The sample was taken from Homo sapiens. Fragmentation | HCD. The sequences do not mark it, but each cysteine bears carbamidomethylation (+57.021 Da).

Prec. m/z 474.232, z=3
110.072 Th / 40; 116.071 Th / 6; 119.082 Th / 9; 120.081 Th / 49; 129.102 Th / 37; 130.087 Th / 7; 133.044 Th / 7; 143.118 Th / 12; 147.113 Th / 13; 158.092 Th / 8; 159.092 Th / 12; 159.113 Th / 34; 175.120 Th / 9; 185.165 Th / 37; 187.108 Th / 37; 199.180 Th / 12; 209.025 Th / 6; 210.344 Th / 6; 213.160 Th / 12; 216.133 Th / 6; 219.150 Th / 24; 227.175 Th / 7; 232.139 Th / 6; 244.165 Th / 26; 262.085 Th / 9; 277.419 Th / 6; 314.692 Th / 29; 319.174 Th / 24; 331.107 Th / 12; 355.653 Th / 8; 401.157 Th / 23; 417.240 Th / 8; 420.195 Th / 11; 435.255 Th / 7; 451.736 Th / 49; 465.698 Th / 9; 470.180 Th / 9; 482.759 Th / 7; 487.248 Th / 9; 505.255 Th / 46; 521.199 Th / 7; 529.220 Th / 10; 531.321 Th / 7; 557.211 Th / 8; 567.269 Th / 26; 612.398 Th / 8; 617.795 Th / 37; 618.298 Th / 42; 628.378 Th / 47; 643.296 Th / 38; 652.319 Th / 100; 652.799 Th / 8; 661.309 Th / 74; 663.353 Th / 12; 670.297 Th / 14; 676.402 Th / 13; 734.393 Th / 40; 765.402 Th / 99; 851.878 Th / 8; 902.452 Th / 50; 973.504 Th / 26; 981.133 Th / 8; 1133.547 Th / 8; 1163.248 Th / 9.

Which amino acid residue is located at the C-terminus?
R, that is, arginine.

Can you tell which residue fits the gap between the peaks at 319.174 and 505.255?
Taking the difference yields 186.081, in agreement with tryptophan (W), residue mass 186.079.

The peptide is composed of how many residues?
12 residues in total.

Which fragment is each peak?
Imm-H = 110.072, Imm-F = 120.081, Imm-C(cam) = 133.044, y1-NH3 = 158.092, Imm-W = 159.092, a2 = 159.113, y1 = 175.120, b2 = 187.108, y2 = 232.139, int. TC = 262.085, y3 = 319.174, y7^2 = 451.736, int. TCAH = 470.180, y8^2 = 487.248, y4 = 505.255, y9^2 = 567.269, y10^2 = 617.795, y10^2 isotope = 618.298, y5 = 652.319, y11-NH3^2 = 652.799, y11^2 = 661.309, y6 = 765.402, y7 = 902.452, y8 = 973.504, y9 = 1133.547

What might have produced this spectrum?
VSTCAHLFWSGR
Assignment confidence: 99%

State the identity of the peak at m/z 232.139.
The signal at m/z 232.139 is annotated y2: the last 2 residues (GR), charge 1+.

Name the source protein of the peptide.
Vacuolar protein sorting-associated protein 35 (VPS35, Q96QK1), residues 670 to 681.

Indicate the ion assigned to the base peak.
That peak, m/z 652.319, is y5: the last 5 residues (FWSGR), charge 1+.

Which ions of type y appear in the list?
y1, y2, y3, y4, y5, y6, y7, y8, y9, y10 and y11.